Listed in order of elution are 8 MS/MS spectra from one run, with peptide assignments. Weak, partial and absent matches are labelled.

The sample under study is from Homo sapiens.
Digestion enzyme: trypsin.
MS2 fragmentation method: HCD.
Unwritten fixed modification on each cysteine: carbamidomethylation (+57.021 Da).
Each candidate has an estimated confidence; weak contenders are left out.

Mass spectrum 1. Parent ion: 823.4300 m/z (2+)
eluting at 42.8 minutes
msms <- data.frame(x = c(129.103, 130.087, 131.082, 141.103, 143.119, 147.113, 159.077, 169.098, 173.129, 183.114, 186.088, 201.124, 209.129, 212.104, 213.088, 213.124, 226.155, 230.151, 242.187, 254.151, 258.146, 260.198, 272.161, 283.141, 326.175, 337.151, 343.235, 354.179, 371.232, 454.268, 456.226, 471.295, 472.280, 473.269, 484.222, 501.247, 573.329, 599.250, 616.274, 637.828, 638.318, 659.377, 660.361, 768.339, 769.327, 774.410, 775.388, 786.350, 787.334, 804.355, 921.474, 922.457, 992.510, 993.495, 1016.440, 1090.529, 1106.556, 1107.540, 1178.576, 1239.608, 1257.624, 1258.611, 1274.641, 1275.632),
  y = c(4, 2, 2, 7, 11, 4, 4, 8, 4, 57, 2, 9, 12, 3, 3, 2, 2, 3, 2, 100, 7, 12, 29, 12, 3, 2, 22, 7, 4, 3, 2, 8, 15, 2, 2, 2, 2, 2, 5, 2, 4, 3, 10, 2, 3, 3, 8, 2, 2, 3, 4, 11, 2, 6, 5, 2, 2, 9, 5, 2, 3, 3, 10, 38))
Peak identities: 254.151: b3-H2O, 183.114: b2-H2O, 1275.632: y12, 272.161: b3, 343.235: a4, 472.280: y4, 283.141: PAN internal, 260.198: y2, 922.457: y8, 660.361: y6, 201.124: b2, 1107.540: y10, 775.388: y7, 169.098: PA internal, 354.179: PANA internal, 141.103: PA-CO internal, 258.146: SAV internal, 993.495: y9, 616.274: PANAFD internal, 1178.576: y11, 638.318: y12++, 159.077: SA internal, 371.232: b4, 173.129: a2, 129.103: y1-H2O, 147.113: y1, 454.268: y4-H2O, 326.175: PN[Deamidated]L internal, 213.088: PN[Deamidated] internal, 1258.611: y12-NH3, 1257.624: y12-H2O, 501.247: PANAF internal, 573.329: y5, 242.187: y2-H2O, 186.088: AN internal, 131.082: SA-CO internal, 130.087: y1-NH3
Top hit: ISAVPANAFDSTPN[Deamidated]LK (firm, 99%)

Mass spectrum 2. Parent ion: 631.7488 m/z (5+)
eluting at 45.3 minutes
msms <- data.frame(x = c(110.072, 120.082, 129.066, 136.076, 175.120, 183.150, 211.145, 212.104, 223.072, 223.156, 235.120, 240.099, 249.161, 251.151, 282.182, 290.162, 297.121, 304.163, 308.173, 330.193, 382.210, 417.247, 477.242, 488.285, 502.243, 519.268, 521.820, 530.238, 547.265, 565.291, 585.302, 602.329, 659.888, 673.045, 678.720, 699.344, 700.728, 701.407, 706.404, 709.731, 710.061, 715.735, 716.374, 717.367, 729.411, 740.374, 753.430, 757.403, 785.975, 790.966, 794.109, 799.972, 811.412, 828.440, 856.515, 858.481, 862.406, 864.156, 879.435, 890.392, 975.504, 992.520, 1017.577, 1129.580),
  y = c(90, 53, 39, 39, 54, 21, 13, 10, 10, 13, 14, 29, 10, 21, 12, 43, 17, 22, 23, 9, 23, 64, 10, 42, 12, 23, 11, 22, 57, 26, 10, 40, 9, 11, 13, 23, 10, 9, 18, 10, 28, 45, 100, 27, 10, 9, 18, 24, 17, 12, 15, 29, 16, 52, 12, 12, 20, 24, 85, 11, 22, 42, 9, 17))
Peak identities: 716.374: y6, 110.072: H immonium, 879.435: y7, 417.247: y3, 547.265: b5-H2O, 175.120: y1, 120.082: F immonium, 828.440: b8-H2O, 488.285: y4, 992.520: y8, 602.329: y5, 136.076: Y immonium, 240.099: b2-H2O, 565.291: y9++, 757.403: b7-H2O, 864.156: y22+++, 308.173: GIH internal, 699.344: y6-NH3, 304.163: y2, 975.504: b9-H2O, 183.150: PL-CO internal, 251.151: IH internal, 862.406: y7-NH3, 297.121: b3-H2O, 1129.580: y9, 794.109: y20+++, 235.120: HP internal, 223.156: IH-CO internal, 678.720: y17+++, 211.145: PL internal, 282.182: PLA internal, 585.302: y5-NH3, 1017.577: y17++
Top hit: EQGIHPLAFQGLKRLHTVHLYNNALER (good, 90%)

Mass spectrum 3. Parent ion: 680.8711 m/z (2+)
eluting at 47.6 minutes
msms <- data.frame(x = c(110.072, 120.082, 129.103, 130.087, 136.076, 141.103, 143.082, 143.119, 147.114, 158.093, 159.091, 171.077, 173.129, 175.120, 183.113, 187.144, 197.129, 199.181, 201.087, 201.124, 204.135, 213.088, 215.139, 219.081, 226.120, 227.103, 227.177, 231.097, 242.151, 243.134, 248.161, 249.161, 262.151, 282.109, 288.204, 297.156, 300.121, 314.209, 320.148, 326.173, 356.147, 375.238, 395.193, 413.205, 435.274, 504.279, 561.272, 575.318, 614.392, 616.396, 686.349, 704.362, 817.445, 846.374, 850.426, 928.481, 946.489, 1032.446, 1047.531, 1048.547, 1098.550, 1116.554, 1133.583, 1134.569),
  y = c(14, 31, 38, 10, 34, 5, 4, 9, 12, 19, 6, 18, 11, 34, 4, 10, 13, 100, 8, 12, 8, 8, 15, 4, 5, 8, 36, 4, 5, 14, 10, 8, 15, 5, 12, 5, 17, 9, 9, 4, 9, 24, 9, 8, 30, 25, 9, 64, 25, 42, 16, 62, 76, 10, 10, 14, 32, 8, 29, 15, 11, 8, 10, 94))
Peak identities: 199.181: a2, 1134.569: y10, 817.445: y7, 575.318: y5, 704.362: y6, 227.177: b2, 175.120: y1, 946.489: y8, 1047.531: y9, 504.279: y4, 375.238: y3, 158.093: y1-NH3, 686.349: y6-H2O, 215.139: EL-CO internal, 262.151: y2, 243.134: EL internal, 928.481: y8-H2O, 201.124: LS internal, 173.129: LS-CO internal, 314.209: b3, 201.087: Q[Deamidated]A internal, 1116.554: y10-H2O, 213.088: TE-H2O internal, 183.113: LS-H2O internal, 231.097: TE internal
Top hit: LLSTELQ[Deamidated]AELSR (firm, 99%)

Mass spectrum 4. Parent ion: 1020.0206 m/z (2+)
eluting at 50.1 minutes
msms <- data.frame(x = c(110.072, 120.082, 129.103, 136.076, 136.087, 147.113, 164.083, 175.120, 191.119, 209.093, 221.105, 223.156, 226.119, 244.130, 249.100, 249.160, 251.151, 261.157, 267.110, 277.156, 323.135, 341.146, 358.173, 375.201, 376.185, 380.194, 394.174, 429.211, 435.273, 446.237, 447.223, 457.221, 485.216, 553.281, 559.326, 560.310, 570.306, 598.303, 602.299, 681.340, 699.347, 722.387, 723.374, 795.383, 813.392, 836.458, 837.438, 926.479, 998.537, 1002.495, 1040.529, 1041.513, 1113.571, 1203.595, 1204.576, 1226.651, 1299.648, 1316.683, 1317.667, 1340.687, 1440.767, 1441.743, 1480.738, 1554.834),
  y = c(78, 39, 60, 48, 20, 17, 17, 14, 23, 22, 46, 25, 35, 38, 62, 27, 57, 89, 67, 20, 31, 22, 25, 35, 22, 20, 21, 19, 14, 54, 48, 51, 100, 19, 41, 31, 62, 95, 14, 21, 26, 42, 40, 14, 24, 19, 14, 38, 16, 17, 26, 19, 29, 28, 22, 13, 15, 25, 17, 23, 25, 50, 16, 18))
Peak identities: 485.216: b4, 598.303: b5, 261.157: y2, 110.072: H immonium, 267.110: EH internal, 570.306: a5, 249.100: EH-H2O internal, 129.103: y1-H2O, 251.151: HL internal, 446.237: y4, 457.221: a4, 1441.743: y12, 136.076: Y immonium, 722.387: y6, 559.326: y5, 120.082: F immonium, 926.479: b8, 244.130: y2-NH3, 375.201: y3, 1113.571: y9, 249.160: YL-CO internal, 699.347: b6, 358.173: y3-NH3, 223.156: HL-CO internal, 813.392: b7, 1340.687: y11, 191.119: a2, 1204.576: b10, 681.340: b6-H2O, 277.156: YL internal, 380.194: EHL internal, 429.211: y4-NH3, 1041.513: b9, 1554.834: y13, 147.113: y1, 1317.667: b11, 998.537: y8, 1480.738: b12, 1299.648: b11-H2O, 795.383: b7-H2O, 837.438: y14-H2O++, 1226.651: y10
Top hit: AFEHLTNLN[Deamidated]YLYLANNK (fair, 70%); or AFEHLTNLNYLYLAN[Deamidated]NK (speculative, 30%)

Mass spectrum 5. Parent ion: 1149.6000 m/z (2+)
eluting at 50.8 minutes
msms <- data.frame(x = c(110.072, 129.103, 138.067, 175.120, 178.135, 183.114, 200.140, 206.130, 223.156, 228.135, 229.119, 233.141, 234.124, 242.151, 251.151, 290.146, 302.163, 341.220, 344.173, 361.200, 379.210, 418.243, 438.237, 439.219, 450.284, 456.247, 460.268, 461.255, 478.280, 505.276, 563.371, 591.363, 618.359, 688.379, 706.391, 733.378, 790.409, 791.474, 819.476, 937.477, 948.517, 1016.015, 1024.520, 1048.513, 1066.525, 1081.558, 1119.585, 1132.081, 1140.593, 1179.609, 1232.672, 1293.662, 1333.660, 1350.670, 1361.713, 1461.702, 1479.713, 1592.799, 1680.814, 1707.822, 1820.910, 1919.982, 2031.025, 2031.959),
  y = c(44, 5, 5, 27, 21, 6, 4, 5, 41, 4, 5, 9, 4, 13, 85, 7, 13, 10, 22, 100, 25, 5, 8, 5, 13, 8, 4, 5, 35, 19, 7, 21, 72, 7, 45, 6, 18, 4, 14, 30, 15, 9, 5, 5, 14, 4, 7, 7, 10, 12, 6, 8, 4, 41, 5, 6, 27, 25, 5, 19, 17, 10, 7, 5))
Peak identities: 361.200: b3-H2O, 251.151: b2, 618.359: y5, 706.391: b6, 110.072: H immonium, 1350.670: y12, 223.156: a2, 478.280: b4, 937.477: y8, 175.120: y1, 1479.713: y13, 379.210: b3, 1592.799: y14, 591.363: b5, 505.276: y4, 1707.822: y15, 790.409: y7, 1820.910: y16, 948.517: b8, 819.476: b7, 1066.525: y9, 450.284: a4, 242.151: LQ internal, 1179.609: y10, 1140.593: precursor-H2O++, 1919.982: y17, 341.220: LQV internal, 233.141: b2-H2O, 1016.015: y18-NH3++, 456.247: QVLD internal, 1119.585: b10, 688.379: b6-H2O, 563.371: a5, 290.146: y2, 2031.025: y18-NH3, 1461.702: y13-H2O, 1232.672: b11, 418.243: y3, 229.119: LD internal, 1361.713: b12, 1048.513: y9-H2O, 1024.520: y18++, 461.255: b4-NH3, 460.268: b4-H2O, 200.140: QV-CO internal, 228.135: QV internal
Top hit: HLQVLDIEGNLEFGDISKDR (good, 90%)

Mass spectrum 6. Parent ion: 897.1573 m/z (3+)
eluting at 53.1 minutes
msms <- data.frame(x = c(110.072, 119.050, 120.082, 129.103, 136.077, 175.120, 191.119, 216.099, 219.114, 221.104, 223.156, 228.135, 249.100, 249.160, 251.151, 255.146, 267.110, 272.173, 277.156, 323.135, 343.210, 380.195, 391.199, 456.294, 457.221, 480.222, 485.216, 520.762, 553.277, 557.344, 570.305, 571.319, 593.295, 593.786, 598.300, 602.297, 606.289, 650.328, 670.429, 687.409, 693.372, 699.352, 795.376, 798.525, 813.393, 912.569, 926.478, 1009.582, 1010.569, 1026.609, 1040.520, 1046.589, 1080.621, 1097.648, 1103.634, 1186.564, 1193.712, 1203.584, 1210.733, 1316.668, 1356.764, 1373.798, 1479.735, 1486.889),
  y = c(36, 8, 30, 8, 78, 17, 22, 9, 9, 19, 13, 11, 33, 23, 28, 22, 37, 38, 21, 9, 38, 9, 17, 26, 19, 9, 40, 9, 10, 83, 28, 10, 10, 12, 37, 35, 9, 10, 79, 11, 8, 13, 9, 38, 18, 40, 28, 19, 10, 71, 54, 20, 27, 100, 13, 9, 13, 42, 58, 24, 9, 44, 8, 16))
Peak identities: 1097.648: y10, 557.344: y5, 670.429: y6, 136.077: Y immonium, 1026.609: y9, 1210.733: y11, 1040.520: b9, 1373.798: y12, 1203.584: b10, 485.216: b4, 912.569: y8, 798.525: y7, 272.173: y2, 343.210: y3, 598.300: b5, 267.110: EH internal, 110.072: H immonium, 602.297: b10++, 249.100: EH-H2O internal, 120.082: F immonium, 251.151: HL internal, 926.478: b8, 570.305: a5, 1080.621: y10-NH3, 456.294: y4, 1316.668: b11, 249.160: YL-CO internal, 191.119: a2, 255.146: y2-NH3, 277.156: YL internal, 1046.589: y18++, 457.221: a4, 1009.582: y9-NH3, 813.393: b7, 175.120: y1, 391.199: LNY internal, 1486.889: y13, 699.352: b6, 1193.712: y11-NH3, 223.156: HL-CO internal, 593.786: b10-NH3++, 228.135: NL internal, 650.328: b11-NH3++, 593.295: b10-H2O++, 380.195: EHL internal, 795.376: b7-H2O, 219.114: b2, 1186.564: b10-NH3, 520.762: b9++, 1356.764: y12-NH3, 216.099: TN internal, 1479.735: b12
Top hit: AFEHLTNLNYLYLANNKLTLAPR (firm, 99%)

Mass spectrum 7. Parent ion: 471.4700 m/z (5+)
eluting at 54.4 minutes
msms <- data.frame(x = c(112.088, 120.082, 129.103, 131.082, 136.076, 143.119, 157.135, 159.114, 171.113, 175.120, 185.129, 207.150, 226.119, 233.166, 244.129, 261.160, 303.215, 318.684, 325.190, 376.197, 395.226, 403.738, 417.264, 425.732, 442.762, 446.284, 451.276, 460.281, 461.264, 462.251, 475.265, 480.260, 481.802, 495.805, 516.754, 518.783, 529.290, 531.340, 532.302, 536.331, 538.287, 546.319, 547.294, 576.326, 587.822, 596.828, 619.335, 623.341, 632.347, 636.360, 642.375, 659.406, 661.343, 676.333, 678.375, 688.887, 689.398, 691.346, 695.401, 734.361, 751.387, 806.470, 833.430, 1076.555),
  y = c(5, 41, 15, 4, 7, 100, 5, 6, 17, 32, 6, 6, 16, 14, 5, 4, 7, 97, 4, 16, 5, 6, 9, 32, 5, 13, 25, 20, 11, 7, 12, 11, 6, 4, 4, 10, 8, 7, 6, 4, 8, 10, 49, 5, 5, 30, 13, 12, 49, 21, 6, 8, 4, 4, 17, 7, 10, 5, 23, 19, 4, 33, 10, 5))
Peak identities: 143.119: a2, 318.684: y5++, 547.294: y10++, 632.347: y12++, 120.082: F immonium, 425.732: y7++, 175.120: y1, 596.828: y11++, 636.360: y5, 460.281: y3-H2O, 734.361: y6-NH3, 171.113: b2, 376.197: y6++, 233.166: IF-CO internal, 619.335: y5-NH3, 475.265: y8++, 623.341: y12-H2O++, 461.264: y3-NH3, 518.783: y9++, 833.430: y7-NH3, 417.264: FLR internal, 538.287: y10-H2O++, 688.887: y13++, 462.251: SAFR internal, 185.129: LA internal, 532.302: y4-NH3, 244.129: N[Deamidated]K internal, 1076.555: y10-NH3, 112.088: R-NH3 immonium, 587.822: y11-H2O++, 157.135: LA-CO internal, 261.160: IF internal, 751.387: y6
Top hit: GIFLRFN[Deamidated]KLAVGSVVDSAFRR (firm, 98%)

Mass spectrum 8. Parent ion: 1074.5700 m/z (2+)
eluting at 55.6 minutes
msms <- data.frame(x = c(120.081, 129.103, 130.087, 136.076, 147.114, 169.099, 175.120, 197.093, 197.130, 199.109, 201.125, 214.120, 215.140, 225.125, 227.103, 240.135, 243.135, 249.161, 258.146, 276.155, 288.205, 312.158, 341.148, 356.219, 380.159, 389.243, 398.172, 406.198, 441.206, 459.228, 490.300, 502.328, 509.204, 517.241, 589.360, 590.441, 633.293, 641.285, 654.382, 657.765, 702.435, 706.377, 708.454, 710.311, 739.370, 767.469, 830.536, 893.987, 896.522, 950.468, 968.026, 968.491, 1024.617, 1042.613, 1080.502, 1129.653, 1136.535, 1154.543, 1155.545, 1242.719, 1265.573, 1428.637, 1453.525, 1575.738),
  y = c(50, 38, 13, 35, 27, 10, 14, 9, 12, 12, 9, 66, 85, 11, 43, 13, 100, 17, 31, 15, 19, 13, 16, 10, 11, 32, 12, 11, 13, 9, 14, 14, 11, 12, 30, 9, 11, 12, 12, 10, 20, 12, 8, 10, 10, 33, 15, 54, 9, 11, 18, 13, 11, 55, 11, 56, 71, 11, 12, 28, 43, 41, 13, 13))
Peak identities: 214.120: b2, 1129.653: y10, 1042.613: y9, 120.081: F immonium, 129.103: y1-H2O, 389.243: y3, 258.146: y2-H2O, 589.360: y5, 1242.719: y11, 147.114: y1, 702.435: y6, 968.026: y17++, 830.536: y7, 276.155: y2, 502.328: y4, 441.206: b4-NH3, 130.087: y1-NH3, 654.382: PDKLSL internal, 1024.617: y9-H2O, 356.219: LLE internal, 197.093: b2-NH3
Top hit: VNFPEN[Deamidated]GFLSPDKLSLLEK (fair, 70%); or VN[Deamidated]FPENGFLSPDKLSLLEK (speculative, 15%); or VNFPENGFLSPDKLSLLEK with an M+1 precursor (speculative, 10%)